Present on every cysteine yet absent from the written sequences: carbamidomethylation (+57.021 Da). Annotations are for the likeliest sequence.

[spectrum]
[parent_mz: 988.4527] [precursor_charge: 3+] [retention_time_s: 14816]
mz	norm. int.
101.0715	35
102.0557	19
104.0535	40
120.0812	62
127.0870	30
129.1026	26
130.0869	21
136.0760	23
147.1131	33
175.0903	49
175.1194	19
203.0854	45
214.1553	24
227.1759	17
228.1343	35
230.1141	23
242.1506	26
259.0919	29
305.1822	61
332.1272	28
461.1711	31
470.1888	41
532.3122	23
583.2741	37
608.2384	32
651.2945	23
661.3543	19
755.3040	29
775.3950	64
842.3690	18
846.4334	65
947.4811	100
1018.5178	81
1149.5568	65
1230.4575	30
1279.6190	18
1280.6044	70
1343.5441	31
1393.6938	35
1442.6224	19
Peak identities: 147.1131 y1, 305.1822 y3, 532.3122 y5, 661.3543 y6, 775.3950 y7, 846.4334 y8, 947.4811 y9, 1018.5178 y10, 1149.5568 y11, 1280.6044 y12, 1393.6938 y13, 203.0854 b2, 332.1272 b3, 461.1711 b4, 608.2384 b5, 755.3040 b6, 1230.4575 b11, 1343.5441 b12, 1442.6224 b13, 129.1026 y1-H2O, 130.0869 y1-NH3, 175.0903 a2, 214.1553 int(QI-CO), 228.1343 int(VQ), 242.1506 int(QI), 259.0919 int(EE), 101.0715 imm Q, 102.0557 imm E, 104.0535 imm M, 120.0812 imm F
Best match: AMEEFFSDSGELVQIMMATANENLSAK, probability 99%
Calculated mass: 2962.3398 Da; Error: -1.2 ppm; Share of listed intensity explained: 83%; Protein's organism: Homo sapiens; Order not shown by the fragments: A1-M2, S7-E11, N23-L24, S25-A26

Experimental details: The sample material stems from Homo sapiens. Conditions of this sample: material: cells; extract: HLA class I bound peptides (immunoprecipitation); fraction: SCX fraction 2. The experiment used HCD for fragmentation.